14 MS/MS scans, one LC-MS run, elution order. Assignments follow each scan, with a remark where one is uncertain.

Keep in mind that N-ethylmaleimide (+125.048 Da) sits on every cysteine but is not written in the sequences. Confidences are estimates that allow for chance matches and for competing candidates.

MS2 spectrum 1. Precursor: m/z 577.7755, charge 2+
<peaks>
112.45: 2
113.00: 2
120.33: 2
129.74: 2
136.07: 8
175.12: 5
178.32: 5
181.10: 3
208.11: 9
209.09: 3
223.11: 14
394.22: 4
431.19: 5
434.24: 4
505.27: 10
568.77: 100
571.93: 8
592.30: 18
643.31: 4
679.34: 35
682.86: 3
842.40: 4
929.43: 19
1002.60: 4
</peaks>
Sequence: QPSYSSATSAR
Confidence in the match: 0.99
Bond coverage: 7 of 10
Source protein: Autophagy protein 5 (FGENESH: predicted gene_12.75, A0A0K3CK27)
Species: Rhodotorula toruloides
Neutral mass: 1153.536 Da
Peaks accounted for:
<peaks>
112.45: 2 ?
113.00: 2 ?
120.33: 2 ?
129.74: 2 ?
136.07: 8 imm. Y
175.12: 5 y1
178.32: 5 ?
181.10: 3 ?
208.11: 9 b2-H2O
209.09: 3 b2-NH3
223.11: 14 ?
394.22: 4 ?
431.19: 5 ?
434.24: 4 y4
505.27: 10 y5
568.77: 100 precursor-H2O++
571.93: 8 ?
592.30: 18 y6
643.31: 4 ?
679.34: 35 y7
682.86: 3 ?
842.40: 4 y8
929.43: 19 y9
1002.60: 4 ?
</peaks>

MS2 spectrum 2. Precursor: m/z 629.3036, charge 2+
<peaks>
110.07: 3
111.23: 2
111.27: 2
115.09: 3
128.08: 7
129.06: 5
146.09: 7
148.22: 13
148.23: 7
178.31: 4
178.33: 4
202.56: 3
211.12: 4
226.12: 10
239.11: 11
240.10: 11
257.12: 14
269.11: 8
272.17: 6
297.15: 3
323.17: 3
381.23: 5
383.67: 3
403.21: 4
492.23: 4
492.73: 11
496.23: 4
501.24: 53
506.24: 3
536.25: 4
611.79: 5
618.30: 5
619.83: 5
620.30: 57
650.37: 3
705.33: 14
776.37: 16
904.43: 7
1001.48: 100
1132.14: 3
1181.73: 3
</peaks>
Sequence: QQPQASSQMPR
Confidence in the match: 0.99
Bond coverage: 7 of 10
Neutral mass: 1256.593 Da
Peaks accounted for:
<peaks>
110.07: 3 ?
111.23: 2 ?
111.27: 2 ?
115.09: 3 ?
128.08: 7 ?
129.06: 5 ?
146.09: 7 ?
148.22: 13 ?
148.23: 7 ?
178.31: 4 ?
178.33: 4 ?
202.56: 3 ?
211.12: 4 ?
226.12: 10 internal QP
239.11: 11 b2-H2O
240.10: 11 b2-NH3
257.12: 14 b2
269.11: 8 ?
272.17: 6 y2
297.15: 3 internal PQA
323.17: 3 ?
381.23: 5 ?
383.67: 3 ?
403.21: 4 y3
492.23: 4 ?
492.73: 11 y9-NH3++
496.23: 4 ?
501.24: 53 y9++
506.24: 3 ?
536.25: 4 b5-NH3
611.79: 5 ?
618.30: 5 y5
619.83: 5 ?
620.30: 57 precursor-H2O++
650.37: 3 ?
705.33: 14 y6
776.37: 16 y7
904.43: 7 y8
1001.48: 100 y9
1132.14: 3 ?
1181.73: 3 ?
</peaks>

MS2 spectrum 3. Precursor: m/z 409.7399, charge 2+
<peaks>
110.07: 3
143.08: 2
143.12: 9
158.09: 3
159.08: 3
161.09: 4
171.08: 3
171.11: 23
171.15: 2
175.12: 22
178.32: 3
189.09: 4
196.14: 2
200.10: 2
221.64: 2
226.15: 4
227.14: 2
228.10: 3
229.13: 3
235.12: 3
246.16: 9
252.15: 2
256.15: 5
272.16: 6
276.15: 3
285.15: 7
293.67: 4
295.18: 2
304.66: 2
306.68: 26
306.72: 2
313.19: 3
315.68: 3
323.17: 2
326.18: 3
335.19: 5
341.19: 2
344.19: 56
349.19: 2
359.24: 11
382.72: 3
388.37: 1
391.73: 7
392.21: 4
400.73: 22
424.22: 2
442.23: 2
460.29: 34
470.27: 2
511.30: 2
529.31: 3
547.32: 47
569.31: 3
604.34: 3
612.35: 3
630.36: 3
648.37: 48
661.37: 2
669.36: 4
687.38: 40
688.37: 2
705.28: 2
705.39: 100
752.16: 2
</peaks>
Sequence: LGTSTLAR
Confidence in the match: 0.99
Bond coverage: 7 of 7
Neutral mass: 817.465 Da
Peaks accounted for:
<peaks>
110.07: 3 ?
143.08: 2 ?
143.12: 9 a2
158.09: 3 y1-NH3
159.08: 3 internal GT
161.09: 4 internal TS-CO
171.08: 3 internal TS-H2O
171.11: 23 b2
171.15: 2 ?
175.12: 22 y1
178.32: 3 ?
189.09: 4 internal TS
196.14: 2 ?
200.10: 2 ?
221.64: 2 y4-H2O++
226.15: 4 ?
227.14: 2 ?
228.10: 3 ?
229.13: 3 y2-NH3
235.12: 3 ?
246.16: 9 y2
252.15: 2 ?
256.15: 5 ?
272.16: 6 b3
276.15: 3 ?
285.15: 7 ?
293.67: 4 ?
295.18: 2 ?
304.66: 2 ?
306.68: 26 ?
306.72: 2 ?
313.19: 3 ?
315.68: 3 y6-H2O++
323.17: 2 ?
326.18: 3 ?
335.19: 5 ?
341.19: 2 b4-H2O
344.19: 56 y7-H2O++
349.19: 2 ?
359.24: 11 y3
382.72: 3 ?
388.37: 1 ?
391.73: 7 ?
392.21: 4 ?
400.73: 22 precursor-H2O++
424.22: 2 ?
442.23: 2 b5-H2O
460.29: 34 y4
470.27: 2 ?
511.30: 2 ?
529.31: 3 y5-H2O
547.32: 47 y5
569.31: 3 ?
604.34: 3 ?
612.35: 3 ?
630.36: 3 y6-H2O
648.37: 48 y6
661.37: 2 ?
669.36: 4 ?
687.38: 40 y7-H2O
688.37: 2 y7-NH3
705.28: 2 ?
705.39: 100 y7
752.16: 2 ?
</peaks>

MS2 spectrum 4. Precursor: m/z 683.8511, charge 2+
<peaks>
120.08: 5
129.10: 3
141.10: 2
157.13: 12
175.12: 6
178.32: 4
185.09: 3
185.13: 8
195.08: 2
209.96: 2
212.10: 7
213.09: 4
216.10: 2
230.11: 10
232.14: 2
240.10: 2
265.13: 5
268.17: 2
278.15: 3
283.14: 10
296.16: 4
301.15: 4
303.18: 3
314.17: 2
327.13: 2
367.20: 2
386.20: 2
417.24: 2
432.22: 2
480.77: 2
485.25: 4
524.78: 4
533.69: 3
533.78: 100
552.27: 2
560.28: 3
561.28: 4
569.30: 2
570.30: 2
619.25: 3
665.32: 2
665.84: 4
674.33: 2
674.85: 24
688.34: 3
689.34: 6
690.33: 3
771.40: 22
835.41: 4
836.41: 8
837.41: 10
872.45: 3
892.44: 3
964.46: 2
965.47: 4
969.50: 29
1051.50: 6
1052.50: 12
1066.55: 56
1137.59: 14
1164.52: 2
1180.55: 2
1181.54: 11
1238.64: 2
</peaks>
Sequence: QTAPPTPQEIER
Confidence in the match: 0.99
Bond coverage: 8 of 11
Neutral mass: 1365.688 Da
Peaks accounted for:
<peaks>
120.08: 5 ?
129.10: 3 ?
141.10: 2 ?
157.13: 12 ?
175.12: 6 y1
178.32: 4 ?
185.09: 3 ?
185.13: 8 ?
195.08: 2 ?
209.96: 2 ?
212.10: 7 b2-H2O
213.09: 4 b2-NH3
216.10: 2 ?
230.11: 10 b2
232.14: 2 ?
240.10: 2 ?
265.13: 5 ?
268.17: 2 ?
278.15: 3 internal PPT-H2O
283.14: 10 b3-H2O
296.16: 4 internal PPT
301.15: 4 b3
303.18: 3 ?
314.17: 2 ?
327.13: 2 ?
367.20: 2 internal TAPP
386.20: 2 y6++
417.24: 2 y3
432.22: 2 ?
480.77: 2 ?
485.25: 4 y8++
524.78: 4 y9-H2O++
533.69: 3 ?
533.78: 100 y9++
552.27: 2 ?
560.28: 3 ?
561.28: 4 ?
569.30: 2 y10++
570.30: 2 ?
619.25: 3 ?
665.32: 2 ?
665.84: 4 ?
674.33: 2 ?
674.85: 24 precursor-H2O++
688.34: 3 ?
689.34: 6 ?
690.33: 3 ?
771.40: 22 y6
835.41: 4 ?
836.41: 8 ?
837.41: 10 ?
872.45: 3 y7
892.44: 3 ?
964.46: 2 ?
965.47: 4 ?
969.50: 29 y8
1051.50: 6 ?
1052.50: 12 ?
1066.55: 56 y9
1137.59: 14 y10
1164.52: 2 ?
1180.55: 2 ?
1181.54: 11 ?
1238.64: 2 y11
</peaks>

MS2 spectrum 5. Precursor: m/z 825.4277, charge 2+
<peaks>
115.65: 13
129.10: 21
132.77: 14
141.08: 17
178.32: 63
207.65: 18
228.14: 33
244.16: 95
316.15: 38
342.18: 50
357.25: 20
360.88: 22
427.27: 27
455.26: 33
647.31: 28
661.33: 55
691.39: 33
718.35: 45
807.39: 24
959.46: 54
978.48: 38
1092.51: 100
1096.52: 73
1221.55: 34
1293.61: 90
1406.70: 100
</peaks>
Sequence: LNNLVHGSEEAELPK
Confidence in the match: 0.99
Bond coverage: 7 of 14
Neutral mass: 1648.841 Da
Peaks accounted for:
<peaks>
115.65: 13 ?
129.10: 21 y1-H2O
132.77: 14 ?
141.08: 17 ?
178.32: 63 ?
207.65: 18 ?
228.14: 33 b2
244.16: 95 y2
316.15: 38 ?
342.18: 50 b3
357.25: 20 y3
360.88: 22 ?
427.27: 27 a4
455.26: 33 b4
647.31: 28 b12++
661.33: 55 ?
691.39: 33 b6
718.35: 45 ?
807.39: 24 ?
959.46: 54 y9
978.48: 38 ?
1092.51: 100 ?
1096.52: 73 y10
1221.55: 34 ?
1293.61: 90 b12
1406.70: 100 b13
</peaks>
Likely also present: LSDLEGGPYGPGASSSR [z=2] - b3 316.15, y7 661.33, y8 718.35, y12 1092.51, y13 1221.55

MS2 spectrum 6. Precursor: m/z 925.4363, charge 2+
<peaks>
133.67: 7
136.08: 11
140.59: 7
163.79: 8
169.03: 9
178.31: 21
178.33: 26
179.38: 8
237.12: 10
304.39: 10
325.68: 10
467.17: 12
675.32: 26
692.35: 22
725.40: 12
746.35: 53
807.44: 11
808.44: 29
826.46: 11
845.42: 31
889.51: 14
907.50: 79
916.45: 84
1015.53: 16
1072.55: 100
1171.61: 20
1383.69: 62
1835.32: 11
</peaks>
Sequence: YTDSPDVGVAVAGNAGSGGR
Confidence in the match: 0.90
Bond coverage: 8 of 19
Source protein: FGENESH: predicted gene_2.1 protein (FGENESH: predicted gene_2.1, A0A0K3CCS8)
Species: Rhodotorula toruloides
Neutral mass: 1848.858 Da
Peaks accounted for:
<peaks>
133.67: 7 ?
136.08: 11 imm. Y
140.59: 7 ?
163.79: 8 ?
169.03: 9 ?
178.31: 21 ?
178.33: 26 ?
179.38: 8 ?
237.12: 10 a2
304.39: 10 ?
325.68: 10 ?
467.17: 12 b4
675.32: 26 y8
692.35: 22 y16++
725.40: 12 ?
746.35: 53 y9
807.44: 11 ?
808.44: 29 ?
826.46: 11 ?
845.42: 31 y10
889.51: 14 ?
907.50: 79 ?
916.45: 84 y11
1015.53: 16 y12
1072.55: 100 y13
1171.61: 20 y14
1383.69: 62 y16
1835.32: 11 ?
</peaks>

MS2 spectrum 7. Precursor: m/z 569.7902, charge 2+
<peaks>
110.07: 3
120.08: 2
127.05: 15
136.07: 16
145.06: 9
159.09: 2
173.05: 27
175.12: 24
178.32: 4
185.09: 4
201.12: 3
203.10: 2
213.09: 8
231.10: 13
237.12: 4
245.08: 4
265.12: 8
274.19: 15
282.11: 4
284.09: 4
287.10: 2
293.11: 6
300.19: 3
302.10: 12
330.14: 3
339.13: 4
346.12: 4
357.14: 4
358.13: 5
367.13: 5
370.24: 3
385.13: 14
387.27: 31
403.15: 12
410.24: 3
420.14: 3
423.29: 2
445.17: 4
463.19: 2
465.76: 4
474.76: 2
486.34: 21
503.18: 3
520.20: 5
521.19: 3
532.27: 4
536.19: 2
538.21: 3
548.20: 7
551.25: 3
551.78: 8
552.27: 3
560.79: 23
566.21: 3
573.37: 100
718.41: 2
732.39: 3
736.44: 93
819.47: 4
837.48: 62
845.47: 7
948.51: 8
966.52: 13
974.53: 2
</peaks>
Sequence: GDETYSVLVR
Confidence in the match: 0.99
Bond coverage: 8 of 9
Neutral mass: 1137.566 Da
Peaks accounted for:
<peaks>
110.07: 3 ?
120.08: 2 ?
127.05: 15 ?
136.07: 16 imm. Y
145.06: 9 a2
159.09: 2 ?
173.05: 27 b2
175.12: 24 y1
178.32: 4 ?
185.09: 4 ?
201.12: 3 ?
203.10: 2 internal ET-CO
213.09: 8 internal ET-H2O
231.10: 13 internal ET
237.12: 4 internal TY-CO
245.08: 4 internal DE
265.12: 8 internal TY
274.19: 15 y2
282.11: 4 ?
284.09: 4 b3-H2O
287.10: 2 ?
293.11: 6 ?
300.19: 3 internal SVL
302.10: 12 b3
330.14: 3 ?
339.13: 4 ?
346.12: 4 internal DET
357.14: 4 ?
358.13: 5 ?
367.13: 5 ?
370.24: 3 y3-NH3
385.13: 14 b4-H2O
387.27: 31 y3
403.15: 12 b4
410.24: 3 y7-H2O++
420.14: 3 ?
423.29: 2 ?
445.17: 4 ?
463.19: 2 ?
465.76: 4 ?
474.76: 2 y8-H2O++
486.34: 21 y4
503.18: 3 ?
520.20: 5 ?
521.19: 3 ?
532.27: 4 y9-H2O++
536.19: 2 ?
538.21: 3 a5
548.20: 7 b5-H2O
551.25: 3 ?
551.78: 8 ?
552.27: 3 ?
560.79: 23 precursor-H2O++
566.21: 3 b5
573.37: 100 y5
718.41: 2 ?
732.39: 3 ?
736.44: 93 y6
819.47: 4 y7-H2O
837.48: 62 y7
845.47: 7 ?
948.51: 8 y8-H2O
966.52: 13 y8
974.53: 2 ?
</peaks>

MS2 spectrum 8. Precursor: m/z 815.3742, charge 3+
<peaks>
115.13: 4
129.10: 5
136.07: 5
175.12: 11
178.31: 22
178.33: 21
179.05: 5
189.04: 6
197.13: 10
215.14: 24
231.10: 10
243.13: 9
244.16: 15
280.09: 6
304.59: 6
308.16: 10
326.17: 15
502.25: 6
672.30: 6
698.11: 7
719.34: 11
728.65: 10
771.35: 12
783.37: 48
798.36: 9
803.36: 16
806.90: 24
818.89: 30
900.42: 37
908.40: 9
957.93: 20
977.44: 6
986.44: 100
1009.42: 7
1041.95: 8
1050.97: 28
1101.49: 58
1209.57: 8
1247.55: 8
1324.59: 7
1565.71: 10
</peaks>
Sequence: ELTEGDYAGALDSLTHGPDEEPK
Confidence in the match: 0.99
Bond coverage: 14 of 22
Source protein: phosphatidylserine decarboxylase (FGENESH: predicted gene_13.57, A0A0K3CT30)
Species: Rhodotorula toruloides
Neutral mass: 2443.101 Da
Peaks accounted for:
<peaks>
115.13: 4 ?
129.10: 5 y1-H2O
136.07: 5 imm. Y
175.12: 11 ?
178.31: 22 ?
178.33: 21 ?
179.05: 5 ?
189.04: 6 ?
197.13: 10 ?
215.14: 24 a2
231.10: 10 internal TE
243.13: 9 b2
244.16: 15 y2
280.09: 6 ?
304.59: 6 ?
308.16: 10 ?
326.17: 15 b3-H2O
502.25: 6 y4
672.30: 6 ?
698.11: 7 ?
719.34: 11 y13++
728.65: 10 ?
771.35: 12 y7
783.37: 48 y15++
798.36: 9 ?
803.36: 16 ?
806.90: 24 ?
818.89: 30 y16++
900.42: 37 y17++
908.40: 9 y8
957.93: 20 y18++
977.44: 6 y19-H2O++
986.44: 100 y19++
1009.42: 7 ?
1041.95: 8 y20-H2O++
1050.97: 28 y20++
1101.49: 58 y21++
1209.57: 8 y11
1247.55: 8 ?
1324.59: 7 y12
1565.71: 10 y15
</peaks>

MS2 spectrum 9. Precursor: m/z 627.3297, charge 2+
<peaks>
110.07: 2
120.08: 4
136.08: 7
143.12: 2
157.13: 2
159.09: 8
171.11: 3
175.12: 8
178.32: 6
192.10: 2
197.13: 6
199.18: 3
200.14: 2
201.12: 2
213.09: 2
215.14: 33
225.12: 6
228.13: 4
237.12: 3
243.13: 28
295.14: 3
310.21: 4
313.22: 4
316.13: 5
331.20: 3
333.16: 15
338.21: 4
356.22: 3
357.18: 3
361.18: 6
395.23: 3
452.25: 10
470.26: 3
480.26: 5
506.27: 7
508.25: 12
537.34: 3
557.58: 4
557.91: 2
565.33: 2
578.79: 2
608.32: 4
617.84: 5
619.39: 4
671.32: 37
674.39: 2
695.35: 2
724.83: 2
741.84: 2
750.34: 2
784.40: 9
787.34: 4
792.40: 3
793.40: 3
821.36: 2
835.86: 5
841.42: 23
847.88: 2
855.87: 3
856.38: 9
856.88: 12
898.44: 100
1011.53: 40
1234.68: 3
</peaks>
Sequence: ELIGGIYFGER
Confidence in the match: 0.99
Bond coverage: 8 of 10
Neutral mass: 1252.645 Da
Peaks accounted for:
<peaks>
110.07: 2 ?
120.08: 4 imm. F
136.08: 7 imm. Y
143.12: 2 internal IG-CO
157.13: 2 ?
159.09: 8 ?
171.11: 3 internal IG
175.12: 8 y1
178.32: 6 ?
192.10: 2 ?
197.13: 6 ?
199.18: 3 ?
200.14: 2 ?
201.12: 2 ?
213.09: 2 ?
215.14: 33 a2
225.12: 6 b2-H2O
228.13: 4 internal IGG
237.12: 3 ?
243.13: 28 b2
295.14: 3 ?
310.21: 4 ?
313.22: 4 ?
316.13: 5 ?
331.20: 3 ?
333.16: 15 ?
338.21: 4 b3-H2O
356.22: 3 b3
357.18: 3 ?
361.18: 6 y3
395.23: 3 b4-H2O
452.25: 10 b5-H2O
470.26: 3 b5
480.26: 5 ?
506.27: 7 y9++
508.25: 12 y4
537.34: 3 ?
557.58: 4 ?
557.91: 2 ?
565.33: 2 b6-H2O
578.79: 2 ?
608.32: 4 ?
617.84: 5 ?
619.39: 4 ?
671.32: 37 y5
674.39: 2 ?
695.35: 2 ?
724.83: 2 ?
741.84: 2 ?
750.34: 2 ?
784.40: 9 y6
787.34: 4 ?
792.40: 3 ?
793.40: 3 ?
821.36: 2 ?
835.86: 5 ?
841.42: 23 y7
847.88: 2 ?
855.87: 3 ?
856.38: 9 ?
856.88: 12 ?
898.44: 100 y8
1011.53: 40 y9
1234.68: 3 ?
</peaks>

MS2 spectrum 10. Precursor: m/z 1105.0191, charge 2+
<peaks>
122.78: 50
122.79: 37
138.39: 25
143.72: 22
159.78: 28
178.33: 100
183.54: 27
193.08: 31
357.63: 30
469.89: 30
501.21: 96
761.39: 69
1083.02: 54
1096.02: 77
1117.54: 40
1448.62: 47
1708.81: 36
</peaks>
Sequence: GGRDDSPLFFPGSDFGSPTPR
Confidence in the match: 0.60
Neutral mass: 2208.024 Da
Peaks accounted for:
<peaks>
122.78: 50 ?
122.79: 37 ?
138.39: 25 ?
143.72: 22 ?
159.78: 28 ?
178.33: 100 ?
183.54: 27 ?
193.08: 31 ?
357.63: 30 ?
469.89: 30 ?
501.21: 96 b5
761.39: 69 y7
1083.02: 54 ?
1096.02: 77 precursor-H2O++
1117.54: 40 y11
1448.62: 47 b14
1708.81: 36 y16
</peaks>

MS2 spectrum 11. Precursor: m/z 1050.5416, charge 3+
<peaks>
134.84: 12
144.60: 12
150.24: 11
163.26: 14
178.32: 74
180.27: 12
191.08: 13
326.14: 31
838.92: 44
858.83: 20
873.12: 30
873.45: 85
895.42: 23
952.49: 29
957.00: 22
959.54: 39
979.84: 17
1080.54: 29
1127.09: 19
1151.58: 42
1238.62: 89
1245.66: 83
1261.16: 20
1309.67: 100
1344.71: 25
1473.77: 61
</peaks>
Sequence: IRYVGSFEQASPNNIEVGTQADLSDLVVK
Confidence in the match: 0.90
Bond coverage: 7 of 28
Neutral mass: 3148.603 Da
Peaks accounted for:
<peaks>
134.84: 12 ?
144.60: 12 ?
150.24: 11 ?
163.26: 14 ?
178.32: 74 ?
180.27: 12 ?
191.08: 13 ?
326.14: 31 ?
838.92: 44 b15++
858.83: 20 ?
873.12: 30 ?
873.45: 85 ?
895.42: 23 ?
952.49: 29 b8
957.00: 22 ?
959.54: 39 y9
979.84: 17 ?
1080.54: 29 b9
1127.09: 19 ?
1151.58: 42 b10
1238.62: 89 b11
1245.66: 83 y12
1261.16: 20 ?
1309.67: 100 ?
1344.71: 25 ?
1473.77: 61 y14
</peaks>

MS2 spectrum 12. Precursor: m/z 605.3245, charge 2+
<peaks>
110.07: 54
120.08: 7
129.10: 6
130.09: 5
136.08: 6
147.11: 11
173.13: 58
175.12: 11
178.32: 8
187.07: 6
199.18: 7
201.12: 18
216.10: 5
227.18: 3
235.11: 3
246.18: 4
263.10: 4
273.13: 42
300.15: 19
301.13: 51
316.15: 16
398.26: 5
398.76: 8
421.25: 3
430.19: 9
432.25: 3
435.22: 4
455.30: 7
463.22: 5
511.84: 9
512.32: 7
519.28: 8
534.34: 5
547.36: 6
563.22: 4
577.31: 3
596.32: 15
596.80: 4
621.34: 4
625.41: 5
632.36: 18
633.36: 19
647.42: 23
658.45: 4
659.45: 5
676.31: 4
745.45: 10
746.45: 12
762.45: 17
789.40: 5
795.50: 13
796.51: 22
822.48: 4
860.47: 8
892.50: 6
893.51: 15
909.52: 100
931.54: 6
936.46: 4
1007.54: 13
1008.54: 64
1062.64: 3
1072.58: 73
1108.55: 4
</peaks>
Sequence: HYFDLLFVR
Confidence in the match: 0.99
Bond coverage: 8 of 8
Neutral mass: 1208.634 Da
Peaks accounted for:
<peaks>
110.07: 54 imm. H
120.08: 7 imm. F
129.10: 6 ?
130.09: 5 ?
136.08: 6 imm. Y
147.11: 11 ?
173.13: 58 ?
175.12: 11 y1
178.32: 8 ?
187.07: 6 ?
199.18: 7 internal LL-CO
201.12: 18 ?
216.10: 5 ?
227.18: 3 internal LL
235.11: 3 internal FD-CO
246.18: 4 ?
263.10: 4 internal FD
273.13: 42 a2
300.15: 19 ?
301.13: 51 b2
316.15: 16 ?
398.26: 5 ?
398.76: 8 ?
421.25: 3 y3
430.19: 9 b3-H2O
432.25: 3 ?
435.22: 4 ?
455.30: 7 ?
463.22: 5 ?
511.84: 9 ?
512.32: 7 ?
519.28: 8 ?
534.34: 5 y4
547.36: 6 ?
563.22: 4 b4
577.31: 3 ?
596.32: 15 precursor-H2O++
596.80: 4 ?
621.34: 4 ?
625.41: 5 ?
632.36: 18 ?
633.36: 19 ?
647.42: 23 y5
658.45: 4 ?
659.45: 5 ?
676.31: 4 b5
745.45: 10 ?
746.45: 12 ?
762.45: 17 y6
789.40: 5 b6
795.50: 13 ?
796.51: 22 ?
822.48: 4 ?
860.47: 8 ?
892.50: 6 ?
893.51: 15 ?
909.52: 100 y7
931.54: 6 ?
936.46: 4 b7
1007.54: 13 ?
1008.54: 64 ?
1062.64: 3 ?
1072.58: 73 y8
1108.55: 4 ?
</peaks>
Likely also present: SIDFILSGEVK [z=2] - y1 147.11, b2 201.12, y2 246.18, b3 316.15, y4 432.25, b4 463.22, y5 519.28, y6 632.36, y7 745.45, y9 1007.54

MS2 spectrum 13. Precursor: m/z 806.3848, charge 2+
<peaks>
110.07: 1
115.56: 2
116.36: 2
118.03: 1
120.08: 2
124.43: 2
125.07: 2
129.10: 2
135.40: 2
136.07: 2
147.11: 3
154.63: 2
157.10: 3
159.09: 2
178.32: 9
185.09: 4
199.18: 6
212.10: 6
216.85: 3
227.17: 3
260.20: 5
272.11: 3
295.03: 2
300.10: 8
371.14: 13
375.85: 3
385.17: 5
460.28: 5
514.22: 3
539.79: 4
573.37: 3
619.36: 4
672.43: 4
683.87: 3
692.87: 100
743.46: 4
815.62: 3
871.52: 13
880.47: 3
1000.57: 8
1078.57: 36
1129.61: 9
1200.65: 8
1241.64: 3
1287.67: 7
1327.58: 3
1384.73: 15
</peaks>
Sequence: ACAYPTNFPLSFR
Confidence in the match: 0.90
Bond coverage: 5 of 12
Neutral mass: 1610.755 Da
Peaks accounted for:
<peaks>
110.07: 1 ?
115.56: 2 ?
116.36: 2 ?
118.03: 1 ?
120.08: 2 imm. F
124.43: 2 ?
125.07: 2 ?
129.10: 2 ?
135.40: 2 ?
136.07: 2 imm. Y
147.11: 3 ?
154.63: 2 ?
157.10: 3 ?
159.09: 2 ?
178.32: 9 ?
185.09: 4 ?
199.18: 6 ?
212.10: 6 ?
216.85: 3 ?
227.17: 3 ?
260.20: 5 ?
272.11: 3 a2
295.03: 2 ?
300.10: 8 b2
371.14: 13 b3
375.85: 3 ?
385.17: 5 ?
460.28: 5 ?
514.22: 3 ?
539.79: 4 y9++
573.37: 3 ?
619.36: 4 y5
672.43: 4 ?
683.87: 3 ?
692.87: 100 ?
743.46: 4 ?
815.62: 3 ?
871.52: 13 ?
880.47: 3 y7
1000.57: 8 ?
1078.57: 36 y9
1129.61: 9 ?
1200.65: 8 ?
1241.64: 3 y10
1287.67: 7 ?
1327.58: 3 ?
1384.73: 15 ?
</peaks>

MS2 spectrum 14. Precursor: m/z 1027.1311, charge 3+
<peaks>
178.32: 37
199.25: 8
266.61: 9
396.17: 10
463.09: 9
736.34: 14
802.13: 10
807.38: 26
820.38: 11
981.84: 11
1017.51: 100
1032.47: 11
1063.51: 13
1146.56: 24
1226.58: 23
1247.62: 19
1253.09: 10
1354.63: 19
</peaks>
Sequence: LEVEHPNPFYQSDM(ox)ETEPLASCVFR
Confidence in the match: 0.90
Bond coverage: 8 of 24
Source protein: Eukaryotic translation initiation factor 3 subunit D (FGENESH: predicted gene_5.16, A0A0K3CDI2)
Species: Rhodotorula toruloides
Neutral mass: 3078.371 Da
Peaks accounted for:
<peaks>
178.32: 37 ?
199.25: 8 ?
266.61: 9 ?
396.17: 10 ?
463.09: 9 ?
736.34: 14 y5
802.13: 10 ?
807.38: 26 y6
820.38: 11 ?
981.84: 11 ?
1017.51: 100 y8
1032.47: 11 ?
1063.51: 13 b9
1146.56: 24 y9
1226.58: 23 b10
1247.62: 19 y10
1253.09: 10 ?
1354.63: 19 b11
</peaks>

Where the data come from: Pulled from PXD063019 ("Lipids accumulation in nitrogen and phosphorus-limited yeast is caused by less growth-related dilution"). The study covers Yarrowia lipolytica and Rhodotorula toruloides. Sample details: strain: IFO0880; material: cells; method: label-free data-dependent acquisition, Orbitrap Fusion Lumos. Digested with trypsin. Fragmentation = HCD.